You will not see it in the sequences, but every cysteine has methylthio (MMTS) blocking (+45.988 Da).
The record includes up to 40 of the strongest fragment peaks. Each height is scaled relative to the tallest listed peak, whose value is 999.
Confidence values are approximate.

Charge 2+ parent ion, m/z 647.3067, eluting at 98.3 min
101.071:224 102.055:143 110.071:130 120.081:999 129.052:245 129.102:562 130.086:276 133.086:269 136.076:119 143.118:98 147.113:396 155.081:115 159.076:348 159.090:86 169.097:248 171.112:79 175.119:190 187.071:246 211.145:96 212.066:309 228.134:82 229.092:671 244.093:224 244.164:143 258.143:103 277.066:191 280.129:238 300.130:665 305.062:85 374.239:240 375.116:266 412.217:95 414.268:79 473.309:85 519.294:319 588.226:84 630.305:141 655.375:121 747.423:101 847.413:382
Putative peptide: NNAFPCQVNIK (confidence 0.99)
Monoisotopic mass: 1292.6006 Da
Mass error: -1.3 ppm
Share of listed intensity explained: 55%
Cleavages seen: 6 of 10
Taxon: Homo sapiens
Marked peaks:
101.071 224 imm. Q
102.055 143 n/a
110.071 130 n/a
120.081 999 imm. F
129.052 245 n/a
129.102 562 y1-H2O
130.086 276 y1-NH3
133.086 269 n/a
136.076 119 n/a
143.118 98 n/a
147.113 396 y1
155.081 115 n/a
159.076 348 n/a
159.090 86 n/a
169.097 248 n/a
171.112 79 n/a
175.119 190 n/a
187.071 246 n/a
211.145 96 n/a
212.066 309 b2-NH3
228.134 82 int. QV
229.092 671 b2
244.093 224 n/a
244.164 143 n/a
258.143 103 n/a
277.066 191 n/a
280.129 238 n/a
300.130 665 b3
305.062 85 n/a
374.239 240 y3
375.116 266 int. PCQ
412.217 95 n/a
414.268 79 n/a
473.309 85 y4
519.294 319 n/a
588.226 84 int. PCQVN
630.305 141 n/a
655.375 121 n/a
747.423 101 n/a
847.413 382 y7

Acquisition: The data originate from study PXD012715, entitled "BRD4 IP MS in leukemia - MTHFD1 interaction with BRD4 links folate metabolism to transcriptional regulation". Sample organism: Homo sapiens. Conditions of this sample: material: nuclear extract of leukemia cells; extract: BRD4 immunopurification, on-bead digest. Digest: trypsin. Fragmentation was carried out by HCD, with Q Exactive as the instrument.